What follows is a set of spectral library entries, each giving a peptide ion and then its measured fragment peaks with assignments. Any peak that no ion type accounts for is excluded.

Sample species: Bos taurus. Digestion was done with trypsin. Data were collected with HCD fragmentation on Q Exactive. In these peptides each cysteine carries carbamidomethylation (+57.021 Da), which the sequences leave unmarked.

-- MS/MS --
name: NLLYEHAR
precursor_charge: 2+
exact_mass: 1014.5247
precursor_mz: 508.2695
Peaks
#1 175.119 [36] <y1>
#2 200.139 [93] <a2>
#3 228.134 [39] <b2>
#4 341.218 [18] <b3>
#5 383.214 [19] <y3>
#6 512.255 [26] <y4>
#7 675.321 [100] <y5>
#8 788.404 [86] <y6>
How sure: near certain

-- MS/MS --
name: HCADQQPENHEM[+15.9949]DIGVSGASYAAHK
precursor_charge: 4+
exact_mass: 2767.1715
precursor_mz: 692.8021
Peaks
#1 145.061 [7] <internal-SG>
#2 147.114 [9] <y1>
#3 226.119 [7] <y6+++>
#4 266.161 [8] <y2-H2O>
#5 284.171 [18] <y2>
#6 298.097 [14] <b2>
#7 338.675 [8] <y6++>
#8 370.647 [8] <b6++>
#9 374.193 [7] <y7++>
#10 402.700 [9] <y8++>
#11 426.246 [13] <y4>
#12 437.217 [8] <y9-H2O++>
#13 446.219 [35] <y9++>
#14 484.160 [13] <b4>
#15 589.308 [21] <y5>
#16 593.574 [7] <b15+++>
#17 612.218 [6] <b5>
#18 655.597 [6] <b17+++>
#19 676.343 [36] <y6>
#20 740.278 [22] <b6>
#21 747.378 [18] <y7>
#22 796.288 [10] <b13-NH3++>
#23 804.402 [36] <y8>
#24 804.793 [53] <b13++>
#25 861.340 [25] <b14++>
#26 873.423 [6] <y9-H2O>
#27 880.840 [10] <b15-H2O++>
#28 881.341 [12] <b15-NH3++>
#29 889.847 [100] <b15++>
#30 891.442 [60] <y9>
#31 939.381 [22] <b16++>
#32 1014.954 [6] <y19++>
#33 1047.509 [15] <y11>
How sure: near certain